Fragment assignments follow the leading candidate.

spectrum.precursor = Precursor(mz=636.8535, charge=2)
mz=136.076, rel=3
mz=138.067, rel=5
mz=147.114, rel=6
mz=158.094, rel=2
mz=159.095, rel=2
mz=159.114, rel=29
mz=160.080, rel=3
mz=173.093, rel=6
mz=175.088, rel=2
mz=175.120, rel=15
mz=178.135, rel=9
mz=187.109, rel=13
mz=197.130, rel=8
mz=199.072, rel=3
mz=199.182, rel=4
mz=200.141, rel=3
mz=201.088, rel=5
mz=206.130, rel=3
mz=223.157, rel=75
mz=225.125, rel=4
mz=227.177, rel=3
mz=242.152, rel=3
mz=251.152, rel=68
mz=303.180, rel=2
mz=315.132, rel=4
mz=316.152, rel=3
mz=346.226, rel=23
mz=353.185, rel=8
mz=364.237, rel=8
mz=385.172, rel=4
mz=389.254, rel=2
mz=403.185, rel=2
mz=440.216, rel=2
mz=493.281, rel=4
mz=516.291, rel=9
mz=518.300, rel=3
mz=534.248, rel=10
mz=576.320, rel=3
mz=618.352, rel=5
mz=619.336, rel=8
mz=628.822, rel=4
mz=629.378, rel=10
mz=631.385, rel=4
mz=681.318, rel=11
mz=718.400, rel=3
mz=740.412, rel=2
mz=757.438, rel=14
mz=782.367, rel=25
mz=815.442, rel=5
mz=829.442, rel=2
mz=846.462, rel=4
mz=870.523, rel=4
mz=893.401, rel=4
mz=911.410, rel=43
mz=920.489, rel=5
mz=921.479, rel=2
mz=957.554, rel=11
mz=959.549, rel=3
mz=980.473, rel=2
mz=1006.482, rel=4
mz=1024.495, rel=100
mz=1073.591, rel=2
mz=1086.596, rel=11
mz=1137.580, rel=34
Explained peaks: y(1) 175.120, y(2) 303.180, y(4) 516.291, y(5) 629.378, y(6) 757.438, y(7) 870.523, y(8) 957.554, y(9) 1086.596, b(2) 187.109, b(3) 316.152, b(4) 403.185, y(1)-NH3 158.094, y(6)-NH3 740.412, b(4)-H2O 385.172, a(2) 159.114
Likeliest peptide: SVESLQINVQR - near certain
Molecular formula: C53H93N17O19
Calculated monoisotopic mass: 1271.6834 Da
Precursor error: +7.1 ppm
Species: Bombyx mori
Measured neutral mass: 1271.692 Da
Order not shown by the fragments: S1-V2, N8-V9
Likely also present: AENLQDTELLK, charge 2, m/z 637.34; its peaks: y(1) 147.114, b(2) 201.088, b(3) 315.132, y(6) 718.400, y(7) 846.462, y(8) 959.549, y(9) 1073.591

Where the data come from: The biological source of the sample is Bombyx mori. Recorded for this sample: material: whole animal; time: egg, freshly laid (white); stage: egg. Digestion: trypsin. The spectra come from Orbitrap Exploris 480, and fragmentation was by HCD.